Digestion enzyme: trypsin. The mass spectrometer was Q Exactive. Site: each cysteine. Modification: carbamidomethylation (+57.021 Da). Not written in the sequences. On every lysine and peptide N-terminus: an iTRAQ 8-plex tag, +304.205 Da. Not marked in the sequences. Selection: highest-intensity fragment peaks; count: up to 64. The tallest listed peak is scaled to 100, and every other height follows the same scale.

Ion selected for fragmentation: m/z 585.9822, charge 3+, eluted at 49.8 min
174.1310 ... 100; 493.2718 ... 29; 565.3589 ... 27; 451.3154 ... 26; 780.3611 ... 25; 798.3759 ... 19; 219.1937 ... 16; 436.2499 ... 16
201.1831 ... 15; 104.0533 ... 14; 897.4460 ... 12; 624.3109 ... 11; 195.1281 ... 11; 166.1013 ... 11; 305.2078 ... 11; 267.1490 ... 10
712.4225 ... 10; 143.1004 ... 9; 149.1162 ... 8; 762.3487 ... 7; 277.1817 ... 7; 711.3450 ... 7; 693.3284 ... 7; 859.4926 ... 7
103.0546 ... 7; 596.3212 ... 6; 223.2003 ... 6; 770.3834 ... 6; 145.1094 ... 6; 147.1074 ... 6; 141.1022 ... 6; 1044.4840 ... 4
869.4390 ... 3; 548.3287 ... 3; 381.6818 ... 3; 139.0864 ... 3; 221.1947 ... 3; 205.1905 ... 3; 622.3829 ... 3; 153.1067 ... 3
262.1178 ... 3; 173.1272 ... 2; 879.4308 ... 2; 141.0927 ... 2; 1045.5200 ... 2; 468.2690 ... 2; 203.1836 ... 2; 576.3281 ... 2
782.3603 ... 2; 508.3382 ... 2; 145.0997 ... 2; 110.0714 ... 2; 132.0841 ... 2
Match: MGMSSVFFNK (prob. 99%)
Bonds covered: 9 of 9
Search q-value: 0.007
Observed mass: 1754.925 Da
Specificity: one end was not made by the enzyme
Residues the ladder does not order: none
Peak labels:
174.1310 ... 100 <?>; 493.2718 ... 29 <b2>; 565.3589 ... 27 <y2>; 451.3154 ... 26 <y1>; 780.3611 ... 25 <b5-H2O>; 798.3759 ... 19 <b5>; 219.1937 ... 16 <?>; 436.2499 ... 16 <b1>
201.1831 ... 15 <?>; 104.0533 ... 14 <Imm-M>; 897.4460 ... 12 <b6>; 624.3109 ... 11 <b3>; 195.1281 ... 11 <?>; 166.1013 ... 11 <?>; 305.2078 ... 11 <?>; 267.1490 ... 10 <?>
712.4225 ... 10 <y3>; 143.1004 ... 9 <?>; 149.1162 ... 8 <?>; 762.3487 ... 7 <?>; 277.1817 ... 7 <?>; 711.3450 ... 7 <b4>; 693.3284 ... 7 <b4-H2O>; 859.4926 ... 7 <y4>
103.0546 ... 7 <?>; 596.3212 ... 6 <a3>; 223.2003 ... 6 <?>; 770.3834 ... 6 <a5>; 145.1094 ... 6 <?>; 147.1074 ... 6 <?>; 141.1022 ... 6 <?>; 1044.4840 ... 4 <?>
869.4390 ... 3 <?>; 548.3287 ... 3 <y2-NH3>; 381.6818 ... 3 <?>; 139.0864 ... 3 <?>; 221.1947 ... 3 <?>; 205.1905 ... 3 <?>; 622.3829 ... 3 <?>; 153.1067 ... 3 <?>
262.1178 ... 3 <internal-FN>; 173.1272 ... 2 <?>; 879.4308 ... 2 <b6-H2O>; 141.0927 ... 2 <?>; 1045.5200 ... 2 <?>; 468.2690 ... 2 <?>; 203.1836 ... 2 <?>; 576.3281 ... 2 <?>
782.3603 ... 2 <?>; 508.3382 ... 2 <?>; 145.0997 ... 2 <?>; 110.0714 ... 2 <?>; 132.0841 ... 2 <?>